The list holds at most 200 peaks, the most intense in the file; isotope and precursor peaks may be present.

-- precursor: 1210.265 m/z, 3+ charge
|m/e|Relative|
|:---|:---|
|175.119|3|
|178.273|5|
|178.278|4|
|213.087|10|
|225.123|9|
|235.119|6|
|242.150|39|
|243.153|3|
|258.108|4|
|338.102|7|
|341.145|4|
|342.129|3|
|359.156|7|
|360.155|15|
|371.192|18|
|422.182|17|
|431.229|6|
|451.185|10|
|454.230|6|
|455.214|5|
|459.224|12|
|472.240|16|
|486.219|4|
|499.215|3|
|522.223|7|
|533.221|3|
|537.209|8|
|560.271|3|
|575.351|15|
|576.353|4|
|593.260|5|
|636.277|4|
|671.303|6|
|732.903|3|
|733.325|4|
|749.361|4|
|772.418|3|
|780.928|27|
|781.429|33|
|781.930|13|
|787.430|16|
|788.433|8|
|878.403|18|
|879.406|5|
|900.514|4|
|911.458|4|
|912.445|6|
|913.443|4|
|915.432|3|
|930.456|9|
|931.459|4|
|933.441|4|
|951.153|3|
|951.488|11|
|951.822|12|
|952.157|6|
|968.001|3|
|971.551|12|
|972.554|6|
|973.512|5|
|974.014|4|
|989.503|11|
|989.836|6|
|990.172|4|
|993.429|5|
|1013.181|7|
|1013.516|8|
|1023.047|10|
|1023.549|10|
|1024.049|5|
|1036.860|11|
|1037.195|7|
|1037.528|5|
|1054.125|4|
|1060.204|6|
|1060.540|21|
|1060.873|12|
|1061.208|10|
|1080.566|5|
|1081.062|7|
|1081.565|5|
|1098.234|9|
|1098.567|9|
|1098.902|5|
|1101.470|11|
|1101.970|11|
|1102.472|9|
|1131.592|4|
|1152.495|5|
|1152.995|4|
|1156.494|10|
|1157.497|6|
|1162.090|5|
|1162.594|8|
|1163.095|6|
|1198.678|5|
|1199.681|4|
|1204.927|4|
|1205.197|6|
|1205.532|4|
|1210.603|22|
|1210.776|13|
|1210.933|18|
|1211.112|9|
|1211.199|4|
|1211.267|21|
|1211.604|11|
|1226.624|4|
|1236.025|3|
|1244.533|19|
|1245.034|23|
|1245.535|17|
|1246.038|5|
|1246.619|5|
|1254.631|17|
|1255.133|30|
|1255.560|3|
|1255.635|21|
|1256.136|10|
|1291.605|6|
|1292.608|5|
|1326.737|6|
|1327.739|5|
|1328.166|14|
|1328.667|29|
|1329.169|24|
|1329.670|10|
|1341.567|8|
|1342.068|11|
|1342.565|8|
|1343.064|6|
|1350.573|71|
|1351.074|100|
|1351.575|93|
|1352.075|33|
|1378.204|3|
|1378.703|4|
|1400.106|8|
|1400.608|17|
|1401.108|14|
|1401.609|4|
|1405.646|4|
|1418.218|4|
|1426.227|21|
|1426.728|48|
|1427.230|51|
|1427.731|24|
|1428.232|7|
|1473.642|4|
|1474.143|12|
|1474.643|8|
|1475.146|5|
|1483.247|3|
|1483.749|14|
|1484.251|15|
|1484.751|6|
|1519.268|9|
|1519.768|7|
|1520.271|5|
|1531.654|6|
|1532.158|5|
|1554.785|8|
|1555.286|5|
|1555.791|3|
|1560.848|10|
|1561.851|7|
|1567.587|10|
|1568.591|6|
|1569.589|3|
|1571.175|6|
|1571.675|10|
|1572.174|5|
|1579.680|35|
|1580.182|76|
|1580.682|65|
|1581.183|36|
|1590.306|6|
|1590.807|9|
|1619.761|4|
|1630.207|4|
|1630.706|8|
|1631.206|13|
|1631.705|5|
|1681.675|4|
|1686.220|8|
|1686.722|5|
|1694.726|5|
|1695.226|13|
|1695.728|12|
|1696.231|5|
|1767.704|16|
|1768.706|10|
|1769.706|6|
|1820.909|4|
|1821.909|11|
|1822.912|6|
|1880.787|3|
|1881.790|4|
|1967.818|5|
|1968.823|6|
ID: C(+47.98)SVIAAANPVFGQYDVNRDPHQNIALPDSLLSR
Probability correct: 85%
Lower-ranked matches: -
Modified residues: trioxidation on C1
Formula: C156H246N46O52S
Theoretical neutral mass: 3627.7740 Da
Explained intensity: 26%
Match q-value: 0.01
Source protein: DNA replication licensing factor MCM3 (MCM3, P24279)
Species: Saccharomyces cerevisiae
Precursor neutral mass: 3627.773 Da
Annotation: 175.119: y1+, 338.102: b3+, 451.185: b4+, 522.223: b5+, 575.351: y5+, 576.353: y5+ isotope, 593.260: b6+, 772.418: y14-NH3++, 780.928: y14++, 781.429: y14++ isotope, 781.930: y14++ 2nd isotope, 787.430: y7+, 788.433: y7+ isotope, 900.514: y8+, 971.551: y9+, 972.554: y9+ isotope, 973.512: y17++, 974.014: y17++ isotope, 1023.047: y18++, 1023.549: y18++ isotope, 1024.049: y18++ 2nd isotope, 1080.566: y19++, 1081.062: y19++ isotope, 1081.565: y19++ 2nd isotope, 1162.090: y20++, 1162.594: y20++ isotope, 1163.095: y20++ 2nd isotope, 1198.678: y11+, 1199.681: y11+ isotope, 1254.631: y22++, 1255.133: y22++ isotope, 1255.635: y22++ 2nd isotope, 1256.136: y22++ 3rd isotope, 1326.737: y12+, 1327.739: y12+ isotope, 1328.166: y23++, 1328.667: y23++ isotope, 1329.169: y23++ 2nd isotope, 1329.670: y23++ 3rd isotope, 1426.227: y25++, 1426.728: y25++ isotope, 1427.230: y25++ 2nd isotope, 1427.731: y25++ 3rd isotope, 1483.247: y26++, 1560.848: y14+, 1561.851: y14+ isotope

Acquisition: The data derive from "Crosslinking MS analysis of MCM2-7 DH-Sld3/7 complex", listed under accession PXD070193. Sampled organism(s): Saccharomyces cerevisiae. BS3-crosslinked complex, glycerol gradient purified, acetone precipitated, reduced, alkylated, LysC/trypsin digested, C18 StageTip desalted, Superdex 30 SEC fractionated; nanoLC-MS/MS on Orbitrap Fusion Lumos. The protein sample was treated with trypsin for digestion. These spectra were measured on Orbitrap Fusion Lumos.